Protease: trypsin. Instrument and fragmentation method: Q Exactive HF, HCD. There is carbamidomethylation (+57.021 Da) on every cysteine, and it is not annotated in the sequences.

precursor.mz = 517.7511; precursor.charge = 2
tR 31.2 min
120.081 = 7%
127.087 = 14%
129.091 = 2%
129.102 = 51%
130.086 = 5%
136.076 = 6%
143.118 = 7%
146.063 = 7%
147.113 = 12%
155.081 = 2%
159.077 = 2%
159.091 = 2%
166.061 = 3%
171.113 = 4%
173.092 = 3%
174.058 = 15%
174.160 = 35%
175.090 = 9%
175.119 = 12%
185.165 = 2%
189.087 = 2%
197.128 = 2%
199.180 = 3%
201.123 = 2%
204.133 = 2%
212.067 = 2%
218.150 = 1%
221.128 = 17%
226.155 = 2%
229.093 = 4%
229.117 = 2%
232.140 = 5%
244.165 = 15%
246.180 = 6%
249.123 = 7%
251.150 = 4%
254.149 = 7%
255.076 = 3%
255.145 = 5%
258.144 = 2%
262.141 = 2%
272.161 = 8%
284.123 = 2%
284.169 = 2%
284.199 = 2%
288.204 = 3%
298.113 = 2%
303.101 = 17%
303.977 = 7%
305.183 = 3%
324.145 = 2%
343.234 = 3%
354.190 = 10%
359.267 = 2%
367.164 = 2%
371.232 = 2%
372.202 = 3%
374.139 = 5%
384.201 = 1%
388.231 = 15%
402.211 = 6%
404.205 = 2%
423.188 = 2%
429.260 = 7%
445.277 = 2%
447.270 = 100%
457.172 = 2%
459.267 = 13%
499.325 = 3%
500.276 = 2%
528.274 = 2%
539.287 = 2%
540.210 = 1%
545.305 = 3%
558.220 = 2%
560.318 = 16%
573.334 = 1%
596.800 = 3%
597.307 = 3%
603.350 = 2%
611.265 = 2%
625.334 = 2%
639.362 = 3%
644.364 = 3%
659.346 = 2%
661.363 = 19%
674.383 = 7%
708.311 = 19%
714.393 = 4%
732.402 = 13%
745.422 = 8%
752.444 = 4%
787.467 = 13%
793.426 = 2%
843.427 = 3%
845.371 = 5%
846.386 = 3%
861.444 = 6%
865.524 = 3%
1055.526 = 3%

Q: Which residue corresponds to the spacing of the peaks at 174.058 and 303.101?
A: Measured gap 129.043 versus residue mass 129.043: a match to glutamate (E).

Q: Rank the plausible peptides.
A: [+42.0106]-MEATTAGVGR [0.99]

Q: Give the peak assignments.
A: 146.063: a1, 174.058: b1, 175.119: y1, 232.140: y2, 303.101: b2, 374.139: b3, 388.231: y4, 457.172: b4-H2O, 459.267: y5, 558.220: b5-H2O, 560.318: y6, 661.363: y7, 714.393: y8-H2O, 732.402: y8, 843.427: y9-H2O, 861.444: y9

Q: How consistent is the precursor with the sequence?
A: From the calculated m/z, 517.7504, an error of +1.4 ppm follows.